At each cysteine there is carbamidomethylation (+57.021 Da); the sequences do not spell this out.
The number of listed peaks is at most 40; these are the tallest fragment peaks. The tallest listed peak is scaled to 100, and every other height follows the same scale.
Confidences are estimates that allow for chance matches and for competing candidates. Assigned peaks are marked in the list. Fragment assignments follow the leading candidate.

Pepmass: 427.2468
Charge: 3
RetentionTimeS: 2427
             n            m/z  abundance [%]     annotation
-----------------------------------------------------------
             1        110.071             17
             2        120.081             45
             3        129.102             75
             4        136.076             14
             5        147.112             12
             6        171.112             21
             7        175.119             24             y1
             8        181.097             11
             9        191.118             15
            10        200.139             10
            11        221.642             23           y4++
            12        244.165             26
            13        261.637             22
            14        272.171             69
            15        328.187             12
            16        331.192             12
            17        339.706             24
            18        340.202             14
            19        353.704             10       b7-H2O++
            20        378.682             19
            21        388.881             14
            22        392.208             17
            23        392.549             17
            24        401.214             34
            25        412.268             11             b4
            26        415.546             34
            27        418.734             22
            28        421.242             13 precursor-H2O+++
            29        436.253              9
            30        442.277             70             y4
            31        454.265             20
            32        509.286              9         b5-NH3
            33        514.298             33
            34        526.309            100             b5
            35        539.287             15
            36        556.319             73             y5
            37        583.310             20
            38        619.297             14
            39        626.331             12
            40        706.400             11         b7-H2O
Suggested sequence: ARALNPTNPVAR
Certainty: highly likely
Calculated monoisotopic mass: 1278.7157 Da; Precursor mass error: +2.3 ppm; Intensity explained: 34%; Taxon: Bacteroides intestinalis; Measured neutral mass: 1278.719 Da

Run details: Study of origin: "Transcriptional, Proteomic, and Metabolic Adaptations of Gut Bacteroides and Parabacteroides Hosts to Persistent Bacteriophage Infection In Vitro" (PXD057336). Protease used: trypsin. Precursors were fragmented using HCD; instrument: Orbitrap Exploris 480.